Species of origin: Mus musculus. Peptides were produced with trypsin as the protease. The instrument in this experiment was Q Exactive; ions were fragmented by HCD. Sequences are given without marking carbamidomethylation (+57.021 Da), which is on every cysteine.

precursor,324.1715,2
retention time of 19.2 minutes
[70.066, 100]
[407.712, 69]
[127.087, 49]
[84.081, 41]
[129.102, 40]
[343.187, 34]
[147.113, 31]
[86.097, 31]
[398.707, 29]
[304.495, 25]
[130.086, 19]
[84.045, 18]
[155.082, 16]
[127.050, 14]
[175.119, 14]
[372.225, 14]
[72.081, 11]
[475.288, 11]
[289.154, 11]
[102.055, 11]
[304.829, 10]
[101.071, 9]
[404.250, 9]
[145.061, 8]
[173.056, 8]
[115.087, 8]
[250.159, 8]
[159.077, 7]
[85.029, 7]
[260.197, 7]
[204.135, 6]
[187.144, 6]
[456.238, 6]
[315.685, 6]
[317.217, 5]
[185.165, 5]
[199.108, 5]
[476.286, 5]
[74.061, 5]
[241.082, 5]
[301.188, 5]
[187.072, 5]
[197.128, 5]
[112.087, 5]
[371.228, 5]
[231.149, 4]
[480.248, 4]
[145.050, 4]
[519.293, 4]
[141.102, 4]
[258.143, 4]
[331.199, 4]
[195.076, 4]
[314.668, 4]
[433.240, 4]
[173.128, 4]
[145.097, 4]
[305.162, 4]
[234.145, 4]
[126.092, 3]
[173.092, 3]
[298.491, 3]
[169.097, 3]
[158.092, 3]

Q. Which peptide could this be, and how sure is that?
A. GDASGLK
P(correct): 98%

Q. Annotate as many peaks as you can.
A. [(84.081, "imm(K-NH3)"), (86.097, "imm(L/I)"), (129.102, "y1-H2O"), (130.086, "y1-NH3"), (145.061, "a2"), (147.113, "y1"), (173.056, "b2"), (260.197, "y2"), (317.217, "y3"), (404.250, "y4"), (475.288, "y5")]